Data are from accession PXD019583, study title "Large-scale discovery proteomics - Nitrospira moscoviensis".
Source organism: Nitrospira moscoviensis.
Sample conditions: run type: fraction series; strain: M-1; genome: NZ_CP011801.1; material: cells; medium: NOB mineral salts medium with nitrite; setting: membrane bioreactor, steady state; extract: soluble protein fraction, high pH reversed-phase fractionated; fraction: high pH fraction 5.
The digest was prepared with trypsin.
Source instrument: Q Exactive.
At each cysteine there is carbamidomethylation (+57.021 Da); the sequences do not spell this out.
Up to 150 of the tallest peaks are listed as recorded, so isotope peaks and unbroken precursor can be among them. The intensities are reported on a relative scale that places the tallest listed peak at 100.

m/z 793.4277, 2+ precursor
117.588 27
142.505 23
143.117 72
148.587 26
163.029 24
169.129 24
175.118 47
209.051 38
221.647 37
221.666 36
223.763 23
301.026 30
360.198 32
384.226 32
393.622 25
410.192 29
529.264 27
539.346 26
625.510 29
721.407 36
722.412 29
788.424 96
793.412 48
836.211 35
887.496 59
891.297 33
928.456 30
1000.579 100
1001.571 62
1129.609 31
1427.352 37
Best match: AVDSGGVLVSEVLANR
Confidence: 90%
PTMs: none; Molecular formula: C67H116N20O24; Matched intensity: 34%; Bonds covered: 5 of 15; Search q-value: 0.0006; Protein match: Putative ABC transporter, permease component (NITMOv2_0969, A0A0K2G8X3); Measured neutral mass: 1584.841 Da
Identified fragments: a2+ = 143.117, y1+ = 175.118, y3+ = 360.198, y7+ = 788.424, y8+ = 887.496, y9+ = 1000.579